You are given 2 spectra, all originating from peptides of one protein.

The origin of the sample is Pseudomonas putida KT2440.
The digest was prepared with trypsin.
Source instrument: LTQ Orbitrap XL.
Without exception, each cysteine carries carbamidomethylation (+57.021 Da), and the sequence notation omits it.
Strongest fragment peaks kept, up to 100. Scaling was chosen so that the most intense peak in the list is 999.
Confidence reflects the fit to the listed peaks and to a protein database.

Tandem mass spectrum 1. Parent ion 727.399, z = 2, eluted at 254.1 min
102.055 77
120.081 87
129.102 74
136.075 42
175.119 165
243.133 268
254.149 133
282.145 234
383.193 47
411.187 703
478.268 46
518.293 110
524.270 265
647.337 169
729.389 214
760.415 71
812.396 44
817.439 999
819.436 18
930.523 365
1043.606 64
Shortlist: {"(-17.03)-QGLELLGLETLER": "99%"}
Interpreted peaks:
102.055,immonium E
175.119,y1
243.133,internal LE
254.149,a3
282.145,b3
383.193,a4
411.187,b4
518.293,y4
524.270,b5
647.337,y5
760.415,y6
817.439,y7
930.523,y8
1043.606,y9

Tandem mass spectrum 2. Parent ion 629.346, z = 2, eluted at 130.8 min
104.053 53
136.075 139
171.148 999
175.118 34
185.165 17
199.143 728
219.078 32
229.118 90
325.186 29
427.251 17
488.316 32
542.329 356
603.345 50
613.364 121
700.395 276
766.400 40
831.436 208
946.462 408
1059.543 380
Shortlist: {"VVIDMSAPNLAK": "99%"}
Interpreted peaks:
104.053,immonium M
171.148,a2
199.143,b2
219.078,internal MS
229.118,internal ID
325.186,internal PNL
427.251,b4
542.329,y5
613.364,y6
700.395,y7
831.436,y8
946.462,y9
1059.543,y10

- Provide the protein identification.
  Arginine--tRNA ligase (argS, Q88CU1).

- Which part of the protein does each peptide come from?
  VVIDMSAPNLAK (120-131), QGLELLGLETLER (565-577).

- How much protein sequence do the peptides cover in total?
  A total of 25 of 578 residues (4%).